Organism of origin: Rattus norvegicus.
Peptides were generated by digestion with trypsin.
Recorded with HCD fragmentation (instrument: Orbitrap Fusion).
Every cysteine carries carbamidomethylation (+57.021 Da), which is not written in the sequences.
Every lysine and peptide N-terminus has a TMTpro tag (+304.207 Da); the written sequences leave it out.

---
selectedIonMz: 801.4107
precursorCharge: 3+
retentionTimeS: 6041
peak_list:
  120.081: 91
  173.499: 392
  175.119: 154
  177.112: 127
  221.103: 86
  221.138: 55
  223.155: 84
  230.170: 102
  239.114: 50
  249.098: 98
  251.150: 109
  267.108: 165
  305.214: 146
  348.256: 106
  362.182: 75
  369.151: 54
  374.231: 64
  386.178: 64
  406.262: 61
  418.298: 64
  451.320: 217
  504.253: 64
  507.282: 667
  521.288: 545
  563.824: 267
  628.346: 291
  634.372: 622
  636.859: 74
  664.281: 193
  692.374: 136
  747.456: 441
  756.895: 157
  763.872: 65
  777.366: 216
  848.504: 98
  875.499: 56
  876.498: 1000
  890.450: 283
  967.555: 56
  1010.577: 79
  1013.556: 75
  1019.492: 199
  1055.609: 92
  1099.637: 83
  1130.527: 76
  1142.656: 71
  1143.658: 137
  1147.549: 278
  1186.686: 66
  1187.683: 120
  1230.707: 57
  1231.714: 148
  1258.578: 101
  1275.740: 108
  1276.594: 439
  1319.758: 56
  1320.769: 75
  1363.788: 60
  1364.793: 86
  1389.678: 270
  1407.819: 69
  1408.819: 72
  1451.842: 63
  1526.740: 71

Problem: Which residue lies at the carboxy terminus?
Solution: R (arginine).

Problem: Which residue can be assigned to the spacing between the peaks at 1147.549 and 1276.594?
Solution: The two peaks differ by 129.045; this matches glutamate (E), residue mass 129.043.

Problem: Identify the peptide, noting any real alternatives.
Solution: TDIIEHLEQELLCTNNR 0.99

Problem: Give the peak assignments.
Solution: {"175.119": "y1+", "223.155": "int. HL-CO", "239.114": "int. EH-CO", "249.098": "int. EH-H2O", "251.150": "int. HL", "267.108": "int. EH", "305.214": "cleaved tag", "386.178": "y3-NH3+", "406.262": "b1+", "504.253": "y4+", "507.282": "b6++", "521.288": "b2+", "563.824": "b7++", "628.346": "b8++", "634.372": "b3+", "664.281": "y5+", "692.374": "b9++", "747.456": "b4+", "756.895": "b10++", "763.872": "y12++", "777.366": "y6+", "848.504": "a5+", "876.498": "b5+", "890.450": "y7+", "1013.556": "b6+", "1019.492": "y8+", "1130.527": "y9-NH3+", "1147.549": "y9+", "1258.578": "y10-H2O+", "1276.594": "y10+", "1389.678": "y11+", "1526.740": "y12+"}

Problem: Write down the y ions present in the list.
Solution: y1, y4, y5, y6, y7, y8, y9, y10, y11 and y12.

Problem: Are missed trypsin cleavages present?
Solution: No, none.

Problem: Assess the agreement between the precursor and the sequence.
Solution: Calculated m/z 801.4150 implies an error of -5.4 ppm.

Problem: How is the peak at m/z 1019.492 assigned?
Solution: Peak at m/z 1019.492, assigned y8+: the last 8 residues (ELLCTNNR), charge 1+.